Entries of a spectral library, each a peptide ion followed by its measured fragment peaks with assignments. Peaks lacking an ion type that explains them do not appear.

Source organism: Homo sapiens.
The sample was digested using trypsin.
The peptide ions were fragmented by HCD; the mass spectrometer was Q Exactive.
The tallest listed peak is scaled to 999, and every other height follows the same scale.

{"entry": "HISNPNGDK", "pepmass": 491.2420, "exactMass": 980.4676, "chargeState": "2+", "peak_list": [[110.0717, 444, "Imm-H"], [129.1025, 999, "y1-H2O+"], [130.0866, 103, "y1-NH3+"], [147.1130, 301, "y1+"], [223.1555, 420, "a2+"], [244.1287, 61, "y2-H2O+"], [251.1504, 217, "b2+"], [262.1389, 43, "y2+"], [319.1618, 43, "y3+"], [384.1501, 53, "int PNGD"], [530.2580, 144, "y5+"], [731.3334, 214, "y7+"], [844.4175, 81, "y8+"]]}
Reliability: secure

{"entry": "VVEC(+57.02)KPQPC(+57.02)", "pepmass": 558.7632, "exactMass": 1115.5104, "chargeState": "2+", "peak_list": [[101.0711, 131, "Imm-Q"], [102.0552, 125, "Imm-E"], [171.1490, 999, "a2+"], [179.0471, 189, "y1+"], [199.1438, 336, "b2+"], [276.1011, 839, "y2+"], [501.2092, 293, "y4+"], [789.3244, 101, "y6+"], [918.3771, 249, "y7+"]]}
Reliability: secure